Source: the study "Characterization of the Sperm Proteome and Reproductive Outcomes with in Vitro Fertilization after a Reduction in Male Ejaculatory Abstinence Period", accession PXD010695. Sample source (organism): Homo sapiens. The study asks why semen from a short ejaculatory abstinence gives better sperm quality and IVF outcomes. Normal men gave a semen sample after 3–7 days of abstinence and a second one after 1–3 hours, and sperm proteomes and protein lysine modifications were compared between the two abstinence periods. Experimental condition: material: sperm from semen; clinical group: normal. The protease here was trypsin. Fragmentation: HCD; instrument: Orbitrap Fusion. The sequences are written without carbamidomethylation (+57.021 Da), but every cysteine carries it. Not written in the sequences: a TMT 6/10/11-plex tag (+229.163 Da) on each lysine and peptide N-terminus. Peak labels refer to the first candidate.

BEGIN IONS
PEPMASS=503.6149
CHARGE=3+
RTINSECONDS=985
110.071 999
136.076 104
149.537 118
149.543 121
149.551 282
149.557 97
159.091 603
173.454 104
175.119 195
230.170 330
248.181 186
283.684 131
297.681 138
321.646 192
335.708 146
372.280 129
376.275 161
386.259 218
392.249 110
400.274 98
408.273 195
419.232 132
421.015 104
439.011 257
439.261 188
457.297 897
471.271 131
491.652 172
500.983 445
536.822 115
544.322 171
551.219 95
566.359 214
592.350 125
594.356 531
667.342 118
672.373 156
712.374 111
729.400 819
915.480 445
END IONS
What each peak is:
175.119: y_1 +R
544.322: y_4 +QQI
672.373: y_5 +Q
729.400: y_6 +G
915.480: y_7 +W
386.259: b_2 +GV
457.297: b_3 +A
594.356: b_4 +H
297.681: b_4^2+
419.232: b_6^2+ +WG
712.374: y_6-NH3
566.359: a_4
110.071: immonium H
159.091: immonium W
230.170: whole tag
Top candidate: GVAHWGQQQIR
Conf.: 99%
Mods: only the fixed ones
Chemical formula: C64[13C]4H106N21[15N]O17
Monoisotopic mass: 1507.8211 Da
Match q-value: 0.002
Stretches of unproven order: G1-V2, Q8-I10